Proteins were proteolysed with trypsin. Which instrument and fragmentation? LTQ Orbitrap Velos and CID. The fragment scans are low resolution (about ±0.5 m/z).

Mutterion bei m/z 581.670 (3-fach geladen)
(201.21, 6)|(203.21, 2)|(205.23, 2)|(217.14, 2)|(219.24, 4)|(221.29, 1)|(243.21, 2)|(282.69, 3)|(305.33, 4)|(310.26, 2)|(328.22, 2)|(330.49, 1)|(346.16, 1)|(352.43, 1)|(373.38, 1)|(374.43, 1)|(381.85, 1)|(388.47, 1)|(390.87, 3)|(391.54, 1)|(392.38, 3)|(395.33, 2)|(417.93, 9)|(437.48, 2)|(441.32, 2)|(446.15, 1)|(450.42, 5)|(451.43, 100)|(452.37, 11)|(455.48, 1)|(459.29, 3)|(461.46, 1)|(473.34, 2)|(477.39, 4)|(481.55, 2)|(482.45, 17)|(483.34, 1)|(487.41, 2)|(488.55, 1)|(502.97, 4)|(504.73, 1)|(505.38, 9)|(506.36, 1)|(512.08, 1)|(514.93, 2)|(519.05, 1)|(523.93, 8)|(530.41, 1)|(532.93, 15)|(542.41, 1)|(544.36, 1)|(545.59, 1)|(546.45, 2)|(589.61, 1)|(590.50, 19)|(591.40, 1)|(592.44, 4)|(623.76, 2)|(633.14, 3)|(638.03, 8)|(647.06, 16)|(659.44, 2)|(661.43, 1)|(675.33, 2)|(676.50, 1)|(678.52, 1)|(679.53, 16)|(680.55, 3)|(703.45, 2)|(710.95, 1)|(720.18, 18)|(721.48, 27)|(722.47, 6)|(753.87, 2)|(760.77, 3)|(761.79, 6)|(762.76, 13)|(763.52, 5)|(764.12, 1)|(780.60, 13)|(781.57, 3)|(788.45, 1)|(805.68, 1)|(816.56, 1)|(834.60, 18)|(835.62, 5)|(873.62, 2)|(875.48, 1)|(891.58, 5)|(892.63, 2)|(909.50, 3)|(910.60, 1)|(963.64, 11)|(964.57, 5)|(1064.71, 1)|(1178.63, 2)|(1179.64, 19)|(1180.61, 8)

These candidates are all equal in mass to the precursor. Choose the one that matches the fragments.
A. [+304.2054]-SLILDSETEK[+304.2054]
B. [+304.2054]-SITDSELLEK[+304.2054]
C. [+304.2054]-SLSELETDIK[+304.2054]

Choice C ([+304.2054]-SLSELETDIK[+304.2054]). Per candidate, the matched b and y ions number 5 for A, 6 for B and 17 for C.

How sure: 99%
What each peak is: 390.87 -> y4(2+); 392.38 -> b1; 417.93 -> b5(2+); 451.43 -> y1; 452.37 -> y1 M+1; 477.39 -> a2; 482.45 -> b6(2+); 502.97 -> y6-H2O(2+); 505.38 -> b2; 506.36 -> b2 M+1; 523.93 -> b7-H2O(2+); 532.93 -> b7(2+); 590.50 -> b8(2+); 592.44 -> b3; 638.03 -> b9-H2O(2+); 647.06 -> b9(2+); 679.53 -> y3; 680.55 -> y3 M+1; 703.45 -> b4-H2O; 721.48 -> b4; 722.47 -> b4 M+1; 780.60 -> y4; 781.57 -> y4 M+1; 834.60 -> b5; 835.62 -> b5 M+1; 891.58 -> y5-H2O; 892.63 -> y5-H2O M+1; 909.50 -> y5; 910.60 -> y5 M+1; 963.64 -> b6; 964.57 -> b6 M+1; 1179.64 -> b8; 1180.61 -> b8 M+1